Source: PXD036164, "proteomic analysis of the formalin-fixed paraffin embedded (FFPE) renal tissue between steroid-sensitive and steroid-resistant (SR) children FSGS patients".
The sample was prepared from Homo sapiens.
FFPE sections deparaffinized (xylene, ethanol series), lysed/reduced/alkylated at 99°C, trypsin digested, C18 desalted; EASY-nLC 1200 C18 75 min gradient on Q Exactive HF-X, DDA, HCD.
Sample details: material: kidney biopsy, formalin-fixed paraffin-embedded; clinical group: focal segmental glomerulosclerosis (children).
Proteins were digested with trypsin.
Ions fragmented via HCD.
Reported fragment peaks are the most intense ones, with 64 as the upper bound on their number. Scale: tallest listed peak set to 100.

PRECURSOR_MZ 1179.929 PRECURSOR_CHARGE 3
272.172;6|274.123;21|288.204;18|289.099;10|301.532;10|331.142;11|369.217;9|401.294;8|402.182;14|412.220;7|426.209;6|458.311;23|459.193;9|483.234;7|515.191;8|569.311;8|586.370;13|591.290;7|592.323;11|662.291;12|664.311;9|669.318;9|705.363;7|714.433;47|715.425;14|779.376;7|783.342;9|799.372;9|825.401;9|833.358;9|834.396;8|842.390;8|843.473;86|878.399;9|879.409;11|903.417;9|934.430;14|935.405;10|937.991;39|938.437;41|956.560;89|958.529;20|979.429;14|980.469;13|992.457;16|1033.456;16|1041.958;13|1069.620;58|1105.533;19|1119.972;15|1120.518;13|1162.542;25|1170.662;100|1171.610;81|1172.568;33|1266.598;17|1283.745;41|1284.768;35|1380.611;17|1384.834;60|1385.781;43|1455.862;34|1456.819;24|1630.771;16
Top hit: LC(cam)QPEGIH(cam)IC(cam)DGTEAENTATLTLLEQQGLIR
Est. probability: 60%
Close rivals: LC(cam)QPE(cam)GIHIC(cam)DGTEAENTATLTLLEQQGLIR (prob. 10%)
Observed mass: 3536.765 Da
Labelled peaks, taking the likeliest candidate:
ion	m/z
b2	274.12
y2	288.20
internal C(cam)Q	289.10
y3	401.29
b3	402.18
y4	458.31
internal C(cam)QPE	515.19
y5	586.37
internal PEGIH(cam)	591.29
y6	714.43
y7	843.47
y8	956.56
b8	992.46
b18++	1041.96
y9	1069.62
b9	1105.53
y10	1170.66
y11	1283.75
b11	1380.61
y12	1384.83
y13	1455.86